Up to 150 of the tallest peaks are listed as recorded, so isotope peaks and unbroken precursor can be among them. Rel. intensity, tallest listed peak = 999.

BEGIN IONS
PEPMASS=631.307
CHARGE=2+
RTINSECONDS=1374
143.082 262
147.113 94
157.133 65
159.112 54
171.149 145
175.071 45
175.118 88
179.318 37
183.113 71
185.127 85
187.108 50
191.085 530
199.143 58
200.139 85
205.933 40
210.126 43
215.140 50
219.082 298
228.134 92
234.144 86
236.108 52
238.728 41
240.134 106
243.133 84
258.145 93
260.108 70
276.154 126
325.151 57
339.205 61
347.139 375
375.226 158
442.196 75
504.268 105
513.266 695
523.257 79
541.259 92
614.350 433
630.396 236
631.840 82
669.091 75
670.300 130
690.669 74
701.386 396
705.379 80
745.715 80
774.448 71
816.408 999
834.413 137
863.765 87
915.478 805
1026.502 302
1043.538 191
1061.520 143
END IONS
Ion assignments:
816.41: y8
915.48: y9
513.27: y10-H2O++
191.09: a2
614.35: y6
701.39: y7
347.14: b3
1026.50: y10-NH3
219.08: b2
143.08: internal AA
1043.54: y10
375.23: y3
276.15: y2
240.13: internal PAA
147.11: y1
258.15: y2-H2O
228.13: internal QV
200.14: internal QV-CO
260.11: internal MQ
339.21: internal PAAV
Best hit: SMQVDSPAAVEK
P(correct): 0.99
Calculated mass: 1260.6020 Da | Matched intensity: 70% | Precursor neutral mass: 1260.599 Da

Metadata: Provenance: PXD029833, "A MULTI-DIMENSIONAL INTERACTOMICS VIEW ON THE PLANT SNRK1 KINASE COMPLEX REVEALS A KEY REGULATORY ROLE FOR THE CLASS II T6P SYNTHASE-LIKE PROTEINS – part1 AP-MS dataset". Material from Arabidopsis thaliana was analysed. The study maps the protein interaction landscape of the plant SnRK1 kinase complex in Arabidopsis. This part holds affinity purification–mass spectrometry runs of GSrhino-tagged SnRK1 subunits and interactors, expressed in cell cultures or seedlings, with some experiments using DSP cross-linking or digitonin. The digesting enzyme was trypsin.